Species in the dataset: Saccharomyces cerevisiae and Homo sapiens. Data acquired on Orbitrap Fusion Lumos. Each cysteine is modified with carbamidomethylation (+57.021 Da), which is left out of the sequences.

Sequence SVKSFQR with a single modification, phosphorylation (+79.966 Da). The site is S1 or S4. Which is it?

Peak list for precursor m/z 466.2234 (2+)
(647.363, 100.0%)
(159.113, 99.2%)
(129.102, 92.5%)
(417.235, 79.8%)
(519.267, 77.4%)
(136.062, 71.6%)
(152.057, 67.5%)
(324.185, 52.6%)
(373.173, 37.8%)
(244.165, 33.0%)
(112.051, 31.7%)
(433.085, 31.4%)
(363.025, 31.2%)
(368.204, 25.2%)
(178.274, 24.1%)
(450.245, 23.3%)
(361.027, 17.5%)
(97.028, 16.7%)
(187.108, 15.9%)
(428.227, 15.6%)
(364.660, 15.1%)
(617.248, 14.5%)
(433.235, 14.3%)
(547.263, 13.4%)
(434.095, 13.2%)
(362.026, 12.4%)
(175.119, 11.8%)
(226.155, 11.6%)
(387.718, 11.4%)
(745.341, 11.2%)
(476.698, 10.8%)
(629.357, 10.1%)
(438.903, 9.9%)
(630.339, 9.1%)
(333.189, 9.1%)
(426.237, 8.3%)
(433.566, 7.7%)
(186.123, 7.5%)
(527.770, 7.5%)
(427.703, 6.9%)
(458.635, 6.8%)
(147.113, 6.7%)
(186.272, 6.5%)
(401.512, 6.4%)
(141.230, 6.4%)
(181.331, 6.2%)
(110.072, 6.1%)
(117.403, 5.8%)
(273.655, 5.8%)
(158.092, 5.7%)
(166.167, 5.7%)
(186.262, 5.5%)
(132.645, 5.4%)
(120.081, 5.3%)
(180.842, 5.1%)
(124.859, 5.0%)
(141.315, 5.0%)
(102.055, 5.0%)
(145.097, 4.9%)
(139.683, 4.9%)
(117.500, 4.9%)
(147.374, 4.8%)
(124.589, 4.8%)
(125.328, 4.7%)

Answer: S4 (SVKS(+79.97)FQR). Take b2 at 187.108, y5++ at 373.173 and y4 at 617.248: this evidence fits S4 and not S1.

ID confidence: near certain, 99%
Assigned peaks: Imm-F = 120.081; y1-NH3 = 158.092; a2 = 159.113; y1 = 175.119; b2 = 187.108; y5-H3PO4++ = 324.185; y5-NH3++ = 364.660; y5++ = 373.173; prec-H3PO4++ = 417.235; y3 = 450.245; y4-H3PO4 = 519.267; y4 = 617.248; y5-H3PO4 = 647.363; y5 = 745.341